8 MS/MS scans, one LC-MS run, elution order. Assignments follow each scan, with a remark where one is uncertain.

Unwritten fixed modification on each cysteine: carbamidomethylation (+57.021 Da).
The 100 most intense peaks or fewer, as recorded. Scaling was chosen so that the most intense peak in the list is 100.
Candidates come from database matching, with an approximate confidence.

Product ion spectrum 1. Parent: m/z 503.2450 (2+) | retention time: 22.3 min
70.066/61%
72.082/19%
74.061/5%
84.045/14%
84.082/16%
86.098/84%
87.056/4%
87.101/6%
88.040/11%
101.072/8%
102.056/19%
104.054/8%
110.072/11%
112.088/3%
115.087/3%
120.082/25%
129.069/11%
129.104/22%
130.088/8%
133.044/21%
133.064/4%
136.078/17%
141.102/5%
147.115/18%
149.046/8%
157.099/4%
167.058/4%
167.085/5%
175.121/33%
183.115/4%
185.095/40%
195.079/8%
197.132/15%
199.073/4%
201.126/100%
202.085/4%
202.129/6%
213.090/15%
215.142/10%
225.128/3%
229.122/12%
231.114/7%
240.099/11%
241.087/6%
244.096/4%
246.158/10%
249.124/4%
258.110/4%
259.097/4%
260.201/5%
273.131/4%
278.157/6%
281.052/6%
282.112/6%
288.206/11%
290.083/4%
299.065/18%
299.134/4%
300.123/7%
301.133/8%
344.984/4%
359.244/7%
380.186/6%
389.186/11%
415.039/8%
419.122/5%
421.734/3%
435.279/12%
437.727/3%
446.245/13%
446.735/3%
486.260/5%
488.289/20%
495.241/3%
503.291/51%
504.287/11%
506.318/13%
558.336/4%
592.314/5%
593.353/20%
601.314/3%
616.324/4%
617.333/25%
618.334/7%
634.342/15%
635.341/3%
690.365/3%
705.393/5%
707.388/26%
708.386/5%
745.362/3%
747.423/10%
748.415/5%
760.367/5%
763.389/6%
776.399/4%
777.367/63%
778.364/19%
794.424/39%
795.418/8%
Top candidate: DLCEEALR
Match probability: 0.99
Ion assignments:
  84.045 E-H2O immonium
  86.098 L/I immonium
  87.101 L/I immonium isotope
  88.040 a1
  102.056 E immonium
  112.088 R-NH3 immonium
  133.044 C(cam) immonium
  175.121 y1
  201.126 a2
  202.129 a2 isotope
  229.122 b2
  288.206 y2
  359.244 y3
  380.186 y6-H2O^2+
  389.186 y6^2+
  488.289 y4
  617.333 y5
  618.334 y5 isotope
  777.367 y6
  778.364 y6 isotope

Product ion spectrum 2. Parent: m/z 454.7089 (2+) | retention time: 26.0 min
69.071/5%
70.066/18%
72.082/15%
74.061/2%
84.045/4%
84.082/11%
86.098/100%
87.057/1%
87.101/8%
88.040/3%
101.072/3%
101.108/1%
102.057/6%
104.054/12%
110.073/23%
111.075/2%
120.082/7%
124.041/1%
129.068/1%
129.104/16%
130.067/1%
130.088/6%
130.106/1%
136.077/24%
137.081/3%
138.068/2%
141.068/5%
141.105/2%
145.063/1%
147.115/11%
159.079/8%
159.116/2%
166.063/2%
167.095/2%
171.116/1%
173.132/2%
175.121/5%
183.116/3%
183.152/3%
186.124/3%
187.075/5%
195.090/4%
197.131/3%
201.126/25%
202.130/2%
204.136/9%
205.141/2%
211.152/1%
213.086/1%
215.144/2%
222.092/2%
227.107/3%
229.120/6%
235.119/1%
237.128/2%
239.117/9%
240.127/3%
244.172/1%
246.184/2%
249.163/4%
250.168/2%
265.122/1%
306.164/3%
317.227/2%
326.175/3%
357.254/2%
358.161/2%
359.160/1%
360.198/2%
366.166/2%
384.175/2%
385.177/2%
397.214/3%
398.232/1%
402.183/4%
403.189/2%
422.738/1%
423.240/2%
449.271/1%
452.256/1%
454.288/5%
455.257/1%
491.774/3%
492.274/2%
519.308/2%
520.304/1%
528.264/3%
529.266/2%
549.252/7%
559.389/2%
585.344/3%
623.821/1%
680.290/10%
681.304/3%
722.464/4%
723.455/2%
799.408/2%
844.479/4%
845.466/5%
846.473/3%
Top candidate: DLMNEMR
Match probability: 0.60
Ion assignments:
  84.045 E-H2O immonium
  86.098 L/I immonium
  87.057 N immonium
  87.101 L/I immonium isotope
  88.040 a1
  102.057 E immonium
  104.054 M immonium
  175.121 y1
  201.126 a2
  202.130 a2 isotope
  229.120 b2
  306.164 y2
  549.252 y4
  680.290 y5

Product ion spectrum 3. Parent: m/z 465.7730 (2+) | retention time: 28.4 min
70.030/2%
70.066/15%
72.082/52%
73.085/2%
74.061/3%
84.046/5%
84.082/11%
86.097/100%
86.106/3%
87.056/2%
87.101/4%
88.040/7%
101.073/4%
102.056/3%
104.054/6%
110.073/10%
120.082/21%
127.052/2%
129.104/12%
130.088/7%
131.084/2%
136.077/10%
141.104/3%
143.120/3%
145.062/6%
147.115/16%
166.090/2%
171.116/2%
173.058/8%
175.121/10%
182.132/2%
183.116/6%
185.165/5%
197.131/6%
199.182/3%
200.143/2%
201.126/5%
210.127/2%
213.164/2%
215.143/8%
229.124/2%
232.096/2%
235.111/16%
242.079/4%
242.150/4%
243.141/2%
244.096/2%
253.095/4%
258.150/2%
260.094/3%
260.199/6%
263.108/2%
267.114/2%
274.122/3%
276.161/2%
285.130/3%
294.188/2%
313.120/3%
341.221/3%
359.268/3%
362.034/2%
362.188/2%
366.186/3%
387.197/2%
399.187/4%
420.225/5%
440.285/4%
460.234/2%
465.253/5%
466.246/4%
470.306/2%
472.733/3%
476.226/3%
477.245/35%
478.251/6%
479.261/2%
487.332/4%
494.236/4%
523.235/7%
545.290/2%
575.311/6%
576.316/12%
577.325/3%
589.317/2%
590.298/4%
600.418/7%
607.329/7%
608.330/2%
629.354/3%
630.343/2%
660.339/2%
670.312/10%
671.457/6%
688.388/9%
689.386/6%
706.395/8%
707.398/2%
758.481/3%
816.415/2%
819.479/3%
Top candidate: DGSAIQVLK
Match probability: 0.98
Ion assignments:
  72.082 V immonium
  73.085 V immonium isotope
  84.046 Q-NH3 immonium
  84.082 K-NH3 immonium
  86.097 L/I immonium
  87.101 L/I immonium isotope
  88.040 a1
  101.073 Q immonium
  129.104 y1-H2O
  130.088 y1-NH3
  145.062 a2
  147.115 y1
  173.058 b2
  232.096 a3
  242.079 b3-H2O
  260.094 b3
  260.199 y2
  313.120 b4-H2O
  341.221 internal-IQV
  359.268 y3
  470.306 y4-NH3
  487.332 y4
  600.418 y5
  671.457 y6
  758.481 y7

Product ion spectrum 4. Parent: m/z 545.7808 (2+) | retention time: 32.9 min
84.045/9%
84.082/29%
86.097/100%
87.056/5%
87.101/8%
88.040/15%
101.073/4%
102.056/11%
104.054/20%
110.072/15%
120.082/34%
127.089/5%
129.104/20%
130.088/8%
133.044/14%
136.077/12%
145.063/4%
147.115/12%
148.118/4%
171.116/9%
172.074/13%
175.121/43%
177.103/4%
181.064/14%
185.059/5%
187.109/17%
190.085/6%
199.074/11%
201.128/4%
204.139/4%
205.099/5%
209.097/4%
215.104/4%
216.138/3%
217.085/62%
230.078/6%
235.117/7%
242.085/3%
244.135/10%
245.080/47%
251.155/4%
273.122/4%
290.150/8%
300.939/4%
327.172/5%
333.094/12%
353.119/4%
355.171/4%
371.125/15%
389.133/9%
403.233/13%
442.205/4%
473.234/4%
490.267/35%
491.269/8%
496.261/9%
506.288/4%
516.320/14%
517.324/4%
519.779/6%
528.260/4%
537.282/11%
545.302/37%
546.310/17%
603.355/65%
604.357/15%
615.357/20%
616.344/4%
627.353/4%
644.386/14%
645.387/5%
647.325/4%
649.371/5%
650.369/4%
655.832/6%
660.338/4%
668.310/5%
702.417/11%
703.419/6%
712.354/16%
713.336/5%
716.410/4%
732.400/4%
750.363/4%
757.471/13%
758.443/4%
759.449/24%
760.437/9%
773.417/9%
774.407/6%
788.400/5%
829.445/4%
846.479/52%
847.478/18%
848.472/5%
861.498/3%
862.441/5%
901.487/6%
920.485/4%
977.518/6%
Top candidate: DESGVLSLDR
Match probability: 0.99
Ion assignments:
  84.045 E-H2O immonium
  86.097 L/I immonium
  87.101 L/I immonium isotope
  88.040 a1
  102.056 E immonium
  145.063 internal-SG
  175.121 y1
  201.128 internal-LS
  217.085 a2
  244.135 internal-SGV
  245.080 b2
  273.122 y2-NH3
  290.150 y2
  371.125 b4-H2O
  389.133 b4
  403.233 y3
  473.234 y4-NH3
  490.267 y4
  491.269 y4 isotope
  603.355 y5
  604.357 y5 isotope
  702.417 y6
  703.419 y6 isotope
  759.449 y7
  829.445 y8-NH3
  846.479 y8
  847.478 y8 isotope

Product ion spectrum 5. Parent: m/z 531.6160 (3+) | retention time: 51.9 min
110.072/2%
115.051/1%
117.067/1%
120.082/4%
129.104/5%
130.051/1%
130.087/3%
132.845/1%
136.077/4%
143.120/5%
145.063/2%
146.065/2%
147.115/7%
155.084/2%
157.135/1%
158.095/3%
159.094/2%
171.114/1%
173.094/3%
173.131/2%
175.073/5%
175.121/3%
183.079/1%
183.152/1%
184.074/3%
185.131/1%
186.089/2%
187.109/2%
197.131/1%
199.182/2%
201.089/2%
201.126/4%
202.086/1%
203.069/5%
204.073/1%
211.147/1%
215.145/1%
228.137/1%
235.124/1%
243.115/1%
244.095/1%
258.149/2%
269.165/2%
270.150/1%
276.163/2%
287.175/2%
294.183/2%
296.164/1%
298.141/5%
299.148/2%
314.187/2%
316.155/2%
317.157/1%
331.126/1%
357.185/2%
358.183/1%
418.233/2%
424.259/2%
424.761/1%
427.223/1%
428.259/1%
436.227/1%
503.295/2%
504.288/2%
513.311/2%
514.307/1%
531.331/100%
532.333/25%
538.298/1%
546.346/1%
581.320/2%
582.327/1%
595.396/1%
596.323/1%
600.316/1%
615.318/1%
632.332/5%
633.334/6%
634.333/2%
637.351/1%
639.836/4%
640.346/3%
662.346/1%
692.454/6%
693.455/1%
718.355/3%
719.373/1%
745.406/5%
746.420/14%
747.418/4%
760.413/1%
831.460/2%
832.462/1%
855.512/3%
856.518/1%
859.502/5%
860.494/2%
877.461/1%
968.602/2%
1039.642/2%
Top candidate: GSGISSSSVLHGMVFK
Match probability: 0.99
Ion assignments:
  110.072 H immonium
  117.067 a2
  120.082 F immonium
  129.104 y1-H2O
  130.087 y1-NH3
  145.063 b2
  147.115 y1
  184.074 b3-H2O
  197.131 y3^2+
  202.086 b3
  294.183 y2
  581.320 y5
  582.327 y5 isotope
  596.323 y11^2+
  639.836 y12^2+
  831.460 y7
  832.462 y7 isotope

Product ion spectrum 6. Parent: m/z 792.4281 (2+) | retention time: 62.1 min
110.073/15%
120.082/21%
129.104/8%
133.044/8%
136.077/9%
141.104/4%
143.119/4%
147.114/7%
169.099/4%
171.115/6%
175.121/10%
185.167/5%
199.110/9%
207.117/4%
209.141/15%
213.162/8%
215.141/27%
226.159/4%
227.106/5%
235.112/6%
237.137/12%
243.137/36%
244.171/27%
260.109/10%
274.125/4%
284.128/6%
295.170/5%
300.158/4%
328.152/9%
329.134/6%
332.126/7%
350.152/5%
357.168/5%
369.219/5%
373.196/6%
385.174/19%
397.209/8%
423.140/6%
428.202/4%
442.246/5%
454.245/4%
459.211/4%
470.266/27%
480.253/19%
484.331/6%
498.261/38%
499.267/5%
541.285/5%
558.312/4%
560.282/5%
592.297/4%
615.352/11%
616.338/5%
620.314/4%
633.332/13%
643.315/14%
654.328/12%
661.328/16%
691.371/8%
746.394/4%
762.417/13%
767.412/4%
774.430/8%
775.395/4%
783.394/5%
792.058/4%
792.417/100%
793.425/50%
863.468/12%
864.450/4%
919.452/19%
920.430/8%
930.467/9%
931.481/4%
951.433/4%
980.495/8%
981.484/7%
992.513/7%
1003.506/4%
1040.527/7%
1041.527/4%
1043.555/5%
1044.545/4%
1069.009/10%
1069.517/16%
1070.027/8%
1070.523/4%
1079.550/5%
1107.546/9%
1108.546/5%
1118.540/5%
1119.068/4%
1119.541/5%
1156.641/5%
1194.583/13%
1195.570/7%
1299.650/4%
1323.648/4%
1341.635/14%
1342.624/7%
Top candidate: APCVLIYIPDGHTK
Match probability: 0.90
Ion assignments:
  110.073 H immonium
  129.104 y1-H2O
  133.044 C(cam) immonium
  136.077 Y immonium
  141.104 a2
  147.114 y1
  169.099 b2
  329.134 b3
  428.202 b4
  442.246 y4
  541.285 b5
  654.328 y6
  767.412 y7
  930.467 y8
  1043.555 y9
  1156.641 y10

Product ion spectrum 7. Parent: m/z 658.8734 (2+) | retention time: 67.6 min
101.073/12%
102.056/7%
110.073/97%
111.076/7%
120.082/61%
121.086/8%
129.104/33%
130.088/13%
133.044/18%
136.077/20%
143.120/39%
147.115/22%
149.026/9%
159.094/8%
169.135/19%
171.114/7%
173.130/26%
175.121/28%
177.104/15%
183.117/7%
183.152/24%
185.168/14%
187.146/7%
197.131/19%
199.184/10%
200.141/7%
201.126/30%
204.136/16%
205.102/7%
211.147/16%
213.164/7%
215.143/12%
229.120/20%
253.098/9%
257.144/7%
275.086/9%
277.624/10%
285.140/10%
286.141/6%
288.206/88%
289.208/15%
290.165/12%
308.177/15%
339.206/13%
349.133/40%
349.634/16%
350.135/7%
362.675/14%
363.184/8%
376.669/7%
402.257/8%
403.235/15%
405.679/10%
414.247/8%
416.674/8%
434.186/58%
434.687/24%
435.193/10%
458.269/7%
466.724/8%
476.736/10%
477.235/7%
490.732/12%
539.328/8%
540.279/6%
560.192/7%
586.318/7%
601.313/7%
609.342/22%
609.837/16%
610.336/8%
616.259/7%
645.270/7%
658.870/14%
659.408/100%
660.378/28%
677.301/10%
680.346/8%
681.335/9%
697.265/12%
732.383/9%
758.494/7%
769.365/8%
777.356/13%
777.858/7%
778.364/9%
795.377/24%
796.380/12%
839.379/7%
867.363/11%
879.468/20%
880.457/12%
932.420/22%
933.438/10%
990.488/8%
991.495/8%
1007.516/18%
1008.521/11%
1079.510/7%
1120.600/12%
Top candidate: VPLQFDINSVGK
Match probability: 0.98
Ion assignments:
  101.073 Q immonium
  120.082 F immonium
  121.086 F immonium isotope
  129.104 y1-H2O
  130.088 y1-NH3
  147.115 y1
  169.135 a2
  197.131 b2
  204.136 y2
  609.342 y11^2+
  658.870 precursor^2+
  732.383 y7
  879.468 y8
  990.488 y9-NH3
  991.495 y9-NH3 isotope
  1007.516 y9
  1008.521 y9 isotope
  1120.600 y10

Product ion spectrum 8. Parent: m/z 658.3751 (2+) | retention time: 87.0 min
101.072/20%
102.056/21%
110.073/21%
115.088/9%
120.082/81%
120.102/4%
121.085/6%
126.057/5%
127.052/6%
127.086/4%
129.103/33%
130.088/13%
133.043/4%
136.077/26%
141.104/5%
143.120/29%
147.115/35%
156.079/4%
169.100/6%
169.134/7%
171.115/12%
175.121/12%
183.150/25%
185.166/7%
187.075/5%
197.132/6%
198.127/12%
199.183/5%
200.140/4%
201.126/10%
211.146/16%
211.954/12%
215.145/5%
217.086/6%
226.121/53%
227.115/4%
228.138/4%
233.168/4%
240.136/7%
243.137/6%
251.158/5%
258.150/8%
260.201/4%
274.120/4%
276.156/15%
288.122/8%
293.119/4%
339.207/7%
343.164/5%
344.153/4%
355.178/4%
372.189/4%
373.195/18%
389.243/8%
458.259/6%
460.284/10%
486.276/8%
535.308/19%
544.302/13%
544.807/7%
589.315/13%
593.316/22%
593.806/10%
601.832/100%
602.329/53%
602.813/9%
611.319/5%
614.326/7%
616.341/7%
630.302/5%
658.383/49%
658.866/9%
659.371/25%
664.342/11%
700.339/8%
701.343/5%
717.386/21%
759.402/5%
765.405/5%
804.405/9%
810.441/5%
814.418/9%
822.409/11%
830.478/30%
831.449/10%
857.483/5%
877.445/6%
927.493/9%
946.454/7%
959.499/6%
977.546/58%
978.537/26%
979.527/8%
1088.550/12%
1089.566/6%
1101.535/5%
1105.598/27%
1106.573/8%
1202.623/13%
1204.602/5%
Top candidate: IPQFLQEALEK
Match probability: 0.99
Ion assignments:
  101.072 Q immonium
  102.056 E immonium
  120.082 F immonium
  121.085 F immonium isotope
  129.103 y1-H2O
  130.088 y1-NH3
  147.115 y1
  183.150 a2
  198.127 internal-PQ-CO
  211.146 b2
  226.121 internal-PQ
  243.137 internal-LE
  258.150 y2-H2O
  276.156 y2
  339.207 b3
  389.243 y3
  460.284 y4
  486.276 b4
  544.302 y9-H2O^2+
  544.807 y9-H2O^2+ isotope
  589.315 y5
  593.316 y10-NH3^2+
  601.832 y10^2+
  602.329 y10^2+ isotope
  717.386 y6
  830.478 y7
  927.493 b8
  977.546 y8
  1088.550 y9-NH3
  1105.598 y9

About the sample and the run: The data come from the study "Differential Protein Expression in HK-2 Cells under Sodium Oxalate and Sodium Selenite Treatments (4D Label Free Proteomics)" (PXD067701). Species of origin: Homo sapiens. The sample: strain: HK-2; material: cells; treatment: sodium oxalate. Enzyme: trypsin. Spectra were acquired by HCD fragmentation; the instrument was Q Exactive.